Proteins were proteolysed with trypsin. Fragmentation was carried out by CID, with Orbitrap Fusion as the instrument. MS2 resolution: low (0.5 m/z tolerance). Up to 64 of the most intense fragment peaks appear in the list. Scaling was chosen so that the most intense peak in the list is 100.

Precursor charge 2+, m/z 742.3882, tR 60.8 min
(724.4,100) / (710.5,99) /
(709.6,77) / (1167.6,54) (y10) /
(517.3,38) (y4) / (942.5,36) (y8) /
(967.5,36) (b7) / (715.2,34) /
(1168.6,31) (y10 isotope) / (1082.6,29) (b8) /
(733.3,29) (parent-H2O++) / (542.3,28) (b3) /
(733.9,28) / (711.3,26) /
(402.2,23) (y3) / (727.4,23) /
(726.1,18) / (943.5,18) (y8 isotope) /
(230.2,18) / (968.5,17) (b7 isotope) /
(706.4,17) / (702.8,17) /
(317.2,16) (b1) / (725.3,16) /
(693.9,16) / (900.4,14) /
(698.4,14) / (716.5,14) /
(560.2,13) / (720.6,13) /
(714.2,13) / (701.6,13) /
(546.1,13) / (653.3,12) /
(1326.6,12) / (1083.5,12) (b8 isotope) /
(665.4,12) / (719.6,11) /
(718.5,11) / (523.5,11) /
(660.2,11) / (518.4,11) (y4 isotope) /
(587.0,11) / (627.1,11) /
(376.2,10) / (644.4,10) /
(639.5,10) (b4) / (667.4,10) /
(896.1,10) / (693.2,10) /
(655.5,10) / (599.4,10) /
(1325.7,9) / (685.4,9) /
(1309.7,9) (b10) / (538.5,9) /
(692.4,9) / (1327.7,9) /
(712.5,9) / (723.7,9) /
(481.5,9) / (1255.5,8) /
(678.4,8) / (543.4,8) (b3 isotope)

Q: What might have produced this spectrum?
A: (tmt)-SPQPVNDDNIR (confidence 0.99)

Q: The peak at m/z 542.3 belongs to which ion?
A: The ion b3 accounts for m/z 542.3: the first 3 residues (SPQ), charge 1+.

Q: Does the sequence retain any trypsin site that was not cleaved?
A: None present.

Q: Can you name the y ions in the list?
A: y3, y4, y8 and y10.